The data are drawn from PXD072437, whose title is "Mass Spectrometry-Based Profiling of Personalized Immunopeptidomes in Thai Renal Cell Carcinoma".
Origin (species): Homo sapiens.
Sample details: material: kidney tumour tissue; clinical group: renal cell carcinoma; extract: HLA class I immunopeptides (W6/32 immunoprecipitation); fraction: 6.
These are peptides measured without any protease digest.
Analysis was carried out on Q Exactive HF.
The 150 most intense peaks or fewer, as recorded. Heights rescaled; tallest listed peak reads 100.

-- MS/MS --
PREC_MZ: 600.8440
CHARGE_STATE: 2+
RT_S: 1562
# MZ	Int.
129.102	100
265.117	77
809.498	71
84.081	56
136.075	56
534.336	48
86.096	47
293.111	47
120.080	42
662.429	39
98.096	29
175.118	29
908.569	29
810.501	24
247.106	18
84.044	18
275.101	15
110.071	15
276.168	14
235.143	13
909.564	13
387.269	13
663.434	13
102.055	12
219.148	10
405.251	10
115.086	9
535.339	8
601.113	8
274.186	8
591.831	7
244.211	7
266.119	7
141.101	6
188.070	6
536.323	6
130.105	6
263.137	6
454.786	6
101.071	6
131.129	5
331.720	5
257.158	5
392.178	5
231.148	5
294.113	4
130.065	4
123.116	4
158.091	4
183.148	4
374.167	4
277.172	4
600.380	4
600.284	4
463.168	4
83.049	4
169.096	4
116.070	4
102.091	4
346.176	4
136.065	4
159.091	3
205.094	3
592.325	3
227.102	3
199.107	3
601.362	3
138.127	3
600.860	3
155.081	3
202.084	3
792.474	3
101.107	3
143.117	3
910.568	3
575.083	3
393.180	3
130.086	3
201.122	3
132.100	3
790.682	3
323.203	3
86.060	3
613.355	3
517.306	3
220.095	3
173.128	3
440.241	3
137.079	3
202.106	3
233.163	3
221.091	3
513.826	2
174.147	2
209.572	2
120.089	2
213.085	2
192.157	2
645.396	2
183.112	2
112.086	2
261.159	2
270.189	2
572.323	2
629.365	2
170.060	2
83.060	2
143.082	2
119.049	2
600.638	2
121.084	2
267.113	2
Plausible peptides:
1) EYVFKFIVR | 0.99
Modified residues: none; Chemical formula: C60H89N13O13; Bonds covered: 8 of 8; Taxon: Homo sapiens; Observed mass: 1199.673 Da; Order not fixed by the main ion series: none
Labelled peaks:
m/z 175.118: y1
m/z 274.186: y2
m/z 387.269: y3
m/z 534.336: y4
m/z 662.429: y5
m/z 331.720: y5 2+
m/z 809.498: y6
m/z 405.251: y6 2+
m/z 908.569: y7
m/z 454.786: y7 2+
m/z 536.323: y8 2+
m/z 293.111: b2
m/z 392.178: b3
m/z 158.091: y1-NH3
m/z 257.158: y2-NH3
m/z 517.306: y4-NH3
m/z 323.203: y5-NH3 2+
m/z 792.474: y6-NH3
m/z 275.101: b2-H2O
m/z 374.167: b3-H2O
m/z 102.055: a1
m/z 265.117: a2
m/z 591.831: p-H2O 2+
m/z 592.325: p-NH3 2+
m/z 233.163: int FI-CO
m/z 235.143: int YV-CO
m/z 261.159: int FI
m/z 263.137: int YV
m/z 276.168: int FK
m/z 84.044: immonium E-H2O
m/z 84.081: immonium K-NH3
m/z 86.096: immonium L/I
m/z 101.107: immonium K
m/z 112.086: immonium R-NH3
m/z 120.080: immonium F
m/z 136.075: immonium Y
m/z 121.084: immonium F iso1
m/z 137.079: immonium Y iso1
m/z 266.119: a2 iso1
m/z 277.172: int FK iso1
m/z 294.113: b2 iso1
m/z 535.339: y4 iso1
m/z 663.434: y5 iso1
m/z 810.501: y6 iso1